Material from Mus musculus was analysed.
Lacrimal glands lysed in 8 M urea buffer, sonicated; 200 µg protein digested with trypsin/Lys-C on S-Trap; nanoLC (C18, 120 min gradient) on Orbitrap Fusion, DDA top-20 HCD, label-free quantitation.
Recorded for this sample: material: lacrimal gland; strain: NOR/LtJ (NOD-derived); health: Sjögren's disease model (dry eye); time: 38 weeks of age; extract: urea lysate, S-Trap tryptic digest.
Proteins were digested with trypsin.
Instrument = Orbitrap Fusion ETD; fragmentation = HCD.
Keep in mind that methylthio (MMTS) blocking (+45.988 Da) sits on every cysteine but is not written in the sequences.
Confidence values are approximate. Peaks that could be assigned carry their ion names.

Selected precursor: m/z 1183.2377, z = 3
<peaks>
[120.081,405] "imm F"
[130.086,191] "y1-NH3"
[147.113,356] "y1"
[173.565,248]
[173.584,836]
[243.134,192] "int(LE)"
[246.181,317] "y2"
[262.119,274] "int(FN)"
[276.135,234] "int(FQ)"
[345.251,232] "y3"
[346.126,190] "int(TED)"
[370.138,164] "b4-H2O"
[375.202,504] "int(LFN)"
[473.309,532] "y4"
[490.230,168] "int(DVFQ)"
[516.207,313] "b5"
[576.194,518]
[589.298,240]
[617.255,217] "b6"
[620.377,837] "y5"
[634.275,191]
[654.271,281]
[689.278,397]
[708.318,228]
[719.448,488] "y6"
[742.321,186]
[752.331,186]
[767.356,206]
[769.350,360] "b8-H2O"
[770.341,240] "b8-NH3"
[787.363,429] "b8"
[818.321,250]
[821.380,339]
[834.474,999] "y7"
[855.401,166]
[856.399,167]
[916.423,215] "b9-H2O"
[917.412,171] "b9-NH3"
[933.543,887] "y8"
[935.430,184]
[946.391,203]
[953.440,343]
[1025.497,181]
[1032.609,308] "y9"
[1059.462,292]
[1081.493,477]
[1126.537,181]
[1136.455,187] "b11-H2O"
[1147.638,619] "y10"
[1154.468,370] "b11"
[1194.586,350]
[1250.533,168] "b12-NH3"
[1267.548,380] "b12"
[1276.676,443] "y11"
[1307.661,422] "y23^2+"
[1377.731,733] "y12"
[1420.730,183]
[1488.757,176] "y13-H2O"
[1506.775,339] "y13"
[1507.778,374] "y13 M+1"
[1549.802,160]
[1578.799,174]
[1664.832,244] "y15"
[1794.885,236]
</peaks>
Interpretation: DGSQQTGLFCALFNLLESAETEDVVDVFQVVK
Est. probability: 99%
Molecular formula: C156H243N37O53S2 | Calculated monoisotopic mass: 3546.6898 Da | Precursor mass error: +0.4 ppm | Explained intensity: 65% | Backbone bonds with an ion: 20 of 31 | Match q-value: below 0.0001 | Observed mass: 3546.691 Da | Residues whose order the peaks leave open: D1-Q5, G7-L8, C10-A11, F13-E17, S18-A19